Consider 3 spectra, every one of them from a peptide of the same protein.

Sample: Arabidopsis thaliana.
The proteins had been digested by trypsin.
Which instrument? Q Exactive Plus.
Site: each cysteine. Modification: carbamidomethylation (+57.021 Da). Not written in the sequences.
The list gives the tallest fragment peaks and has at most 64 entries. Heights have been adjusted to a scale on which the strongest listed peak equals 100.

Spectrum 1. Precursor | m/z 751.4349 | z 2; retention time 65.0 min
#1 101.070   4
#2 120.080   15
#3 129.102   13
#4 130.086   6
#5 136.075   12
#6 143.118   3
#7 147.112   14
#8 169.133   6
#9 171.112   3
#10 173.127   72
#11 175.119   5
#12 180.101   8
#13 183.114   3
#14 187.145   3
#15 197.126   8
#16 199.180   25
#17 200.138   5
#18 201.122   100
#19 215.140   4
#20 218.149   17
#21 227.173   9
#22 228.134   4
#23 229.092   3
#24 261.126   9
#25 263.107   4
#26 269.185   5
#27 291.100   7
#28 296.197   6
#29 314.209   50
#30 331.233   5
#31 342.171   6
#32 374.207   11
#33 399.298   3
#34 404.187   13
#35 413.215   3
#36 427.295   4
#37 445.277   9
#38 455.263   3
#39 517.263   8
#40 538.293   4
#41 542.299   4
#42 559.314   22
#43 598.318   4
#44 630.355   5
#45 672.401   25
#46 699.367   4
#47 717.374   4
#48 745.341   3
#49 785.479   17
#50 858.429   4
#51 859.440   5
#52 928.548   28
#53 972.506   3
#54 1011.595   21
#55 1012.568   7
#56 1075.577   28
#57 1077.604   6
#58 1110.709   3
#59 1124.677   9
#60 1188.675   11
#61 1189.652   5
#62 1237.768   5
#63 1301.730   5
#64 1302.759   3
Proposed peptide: TVLIM[Oxidation]E[Methyl]LINNIAK
ID confidence: probable
Peaks accounted for:
mz,ion
147.11,y1
218.15,y2
331.23,y3
445.28,y4
559.31,y5
672.40,y6
785.48,y7
928.55,y8
1075.58,y9
538.29,y9^2
1188.68,y10
1301.73,y11
201.12,b2
314.21,b3
427.30,b4
717.37,b6
129.10,y1-H2O
130.09,y1-NH3
200.14,y2-H2O
542.30,y5-NH3
183.11,b2-H2O
296.20,b3-H2O
699.37,b6-H2O
173.13,a2
399.30,a4
199.18,internal LI-CO
227.17,internal LI
228.13,internal IN
229.09,internal NN
261.13,internal IM[Oxidation]
263.11,internal M[Oxidation]E[Methyl]-CO
291.10,internal M[Oxidation]E[Methyl]
374.21,internal LIM[Oxidation]
404.19,internal IM[Oxidation]E[Methyl]
413.22,internal NNIA

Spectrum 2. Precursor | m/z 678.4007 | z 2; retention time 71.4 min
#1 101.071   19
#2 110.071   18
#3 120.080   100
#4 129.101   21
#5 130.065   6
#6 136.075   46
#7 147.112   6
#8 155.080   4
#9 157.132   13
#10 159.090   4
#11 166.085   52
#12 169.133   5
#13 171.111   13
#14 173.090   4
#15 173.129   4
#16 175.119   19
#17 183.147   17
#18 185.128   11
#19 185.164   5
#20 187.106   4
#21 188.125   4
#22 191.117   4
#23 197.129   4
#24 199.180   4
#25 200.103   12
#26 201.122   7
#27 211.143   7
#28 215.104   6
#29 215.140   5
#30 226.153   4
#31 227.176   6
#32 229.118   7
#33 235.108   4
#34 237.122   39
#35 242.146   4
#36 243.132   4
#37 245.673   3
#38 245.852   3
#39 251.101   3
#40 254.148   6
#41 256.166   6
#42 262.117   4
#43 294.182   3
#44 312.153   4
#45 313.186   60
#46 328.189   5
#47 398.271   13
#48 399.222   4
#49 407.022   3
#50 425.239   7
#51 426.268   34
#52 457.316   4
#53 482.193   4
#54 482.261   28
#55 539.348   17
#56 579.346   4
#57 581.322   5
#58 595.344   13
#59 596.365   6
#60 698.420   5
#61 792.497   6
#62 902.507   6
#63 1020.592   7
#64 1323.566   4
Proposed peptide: IAQIIGPVLDVAF
ID confidence: confident
Peaks accounted for:
mz,ion
166.09,y1
237.12,y2
185.13,b2
313.19,b3
426.27,b4
539.35,b5
596.37,b6
792.50,b8
1020.59,b10
579.35,b6-NH3
157.13,a2
398.27,a4
155.08,internal GP
171.11,internal IG
200.10,internal AQ
201.12,internal LD-CO
229.12,internal LD
242.15,internal QI
254.15,internal GPV
399.22,internal LDVA
425.24,internal PVLD
595.34,internal PVLDVA
101.07,imm(Q)
120.08,imm(F)

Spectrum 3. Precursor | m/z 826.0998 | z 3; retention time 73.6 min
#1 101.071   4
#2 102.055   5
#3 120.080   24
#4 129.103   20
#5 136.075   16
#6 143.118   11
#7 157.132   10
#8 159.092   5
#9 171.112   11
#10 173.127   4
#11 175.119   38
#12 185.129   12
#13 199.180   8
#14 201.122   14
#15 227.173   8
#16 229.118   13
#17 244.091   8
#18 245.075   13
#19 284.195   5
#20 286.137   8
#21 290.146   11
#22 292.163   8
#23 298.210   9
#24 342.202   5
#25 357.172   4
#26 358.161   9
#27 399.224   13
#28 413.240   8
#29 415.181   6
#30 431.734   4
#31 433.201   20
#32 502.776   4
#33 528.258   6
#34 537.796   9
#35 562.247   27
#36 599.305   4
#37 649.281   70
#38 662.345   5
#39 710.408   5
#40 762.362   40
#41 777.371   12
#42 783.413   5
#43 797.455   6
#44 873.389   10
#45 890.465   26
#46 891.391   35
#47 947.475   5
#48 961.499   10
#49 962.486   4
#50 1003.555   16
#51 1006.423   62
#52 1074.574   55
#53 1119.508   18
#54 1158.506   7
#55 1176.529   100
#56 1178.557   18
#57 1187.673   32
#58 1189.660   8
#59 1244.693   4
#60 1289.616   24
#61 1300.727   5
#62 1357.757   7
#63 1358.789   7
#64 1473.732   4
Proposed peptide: YKELQDIIAILGLDELSEE[Methyl]DR
ID confidence: probable
Peaks accounted for:
mz,ion
175.12,y1
290.15,y2
433.20,y3
562.25,y4
649.28,y5
762.36,y6
891.39,y7
1006.42,y8
1119.51,y9
1176.53,y10
1289.62,y11
1473.73,y13
292.16,b2
662.35,b5
777.37,b6
890.47,b7
1003.56,b8
1074.57,b9
537.80,b9^2
1187.67,b10
1300.73,b11
1357.76,b12
873.39,y7-H2O
1158.51,y10-H2O
143.12,internal LG-CO
157.13,internal IA-CO
171.11,internal LG
173.13,internal LS-CO
185.13,internal IA
199.18,internal II-CO
201.12,internal LS
227.17,internal II
229.12,internal DI
244.09,internal QD
245.08,internal DE
284.20,internal ILG
286.14,internal GLD
298.21,internal IIA
342.20,internal DII
357.17,internal LQD
358.16,internal LDE
399.22,internal LGLD
413.24,internal DIIA
415.18,internal GLDE
101.07,imm(Q)
102.06,imm(E)
136.08,imm(Y)

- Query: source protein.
  ATP synthase subunit beta, chloroplastic (atpB, P19366).

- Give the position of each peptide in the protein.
  IAQIIGPVLDVAF (23-35), TVLIMELINNIAK (179-191), YKELQDIIAILGLDELSEEDR (398-418).

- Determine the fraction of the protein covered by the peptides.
  47 of 498 residues, which is 9%.